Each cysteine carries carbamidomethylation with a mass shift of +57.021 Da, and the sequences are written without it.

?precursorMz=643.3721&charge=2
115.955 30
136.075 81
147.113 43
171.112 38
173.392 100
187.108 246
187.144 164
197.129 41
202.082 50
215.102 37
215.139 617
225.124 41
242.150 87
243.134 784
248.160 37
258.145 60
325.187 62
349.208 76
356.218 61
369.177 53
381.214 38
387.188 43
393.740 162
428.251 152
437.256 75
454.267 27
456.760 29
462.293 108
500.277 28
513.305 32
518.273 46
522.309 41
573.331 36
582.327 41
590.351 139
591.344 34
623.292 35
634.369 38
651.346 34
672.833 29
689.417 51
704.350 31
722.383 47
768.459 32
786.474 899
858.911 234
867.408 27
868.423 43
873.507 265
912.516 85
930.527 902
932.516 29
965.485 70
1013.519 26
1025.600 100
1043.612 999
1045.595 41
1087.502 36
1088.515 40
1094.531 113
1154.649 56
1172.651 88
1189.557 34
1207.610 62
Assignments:
y1 +K	147.113
y2 +T	248.160
y3 +T	349.208
y4 +L	462.293
y5 +Q	590.351
y6 +V	689.417
y7 +P	786.474
y7(2+)	393.740
y8 +S	873.507
y8(2+)	437.256
y9 +G	930.527
y10 +L	1043.612
y10(2+)	522.309
y11 +Q[Deamidated]	1172.651
b2 +LQ[Deamidated]	243.134
b3 +L	356.218
b5 +GS	500.277
y5-NH3	573.331
y7-H2O	768.459
y8-H2O(2+)	428.251
y9-H2O	912.516
y9-H2O(2+)	456.760
y10-H2O	1025.600
y10-H2O(2+)	513.305
y11-H2O	1154.649
b2-H2O	225.124
a2	215.139
p-H2O(2+)	634.369
internal LG	171.112
internal PV	197.129
internal QL	242.150
internal LGS	258.145
internal PVQ	325.187
internal Q[Deamidated]LGS	387.188
Rank 1: LQ[Deamidated]LGSPVQLTTK
How sure: 0.99
Mods: deamidation on Q2; Molecular formula: C57H100N14O19; Precursor mass error: +0.6 ppm; Explained intensity: 77%; Cleavages seen: 11 of 11; Source protein: Uncharacterized protein (FEAC_28420, A0A0D8FT56); Location: 388-399; Precursor neutral mass: 1284.730 Da; Residues the ladder does not order: none

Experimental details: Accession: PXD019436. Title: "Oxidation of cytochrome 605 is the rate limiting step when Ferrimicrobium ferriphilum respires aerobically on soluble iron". The biological source of the sample is Ferrimicrobium acidiphilum DSM 19497. Recorded for this sample: run type: fraction series; strain: DSM 19497; material: cells; fraction: basic reverse phase fraction 10. Protease for the digest: trypsin. Note that the data were acquired on Orbitrap Fusion with HCD fragmentation.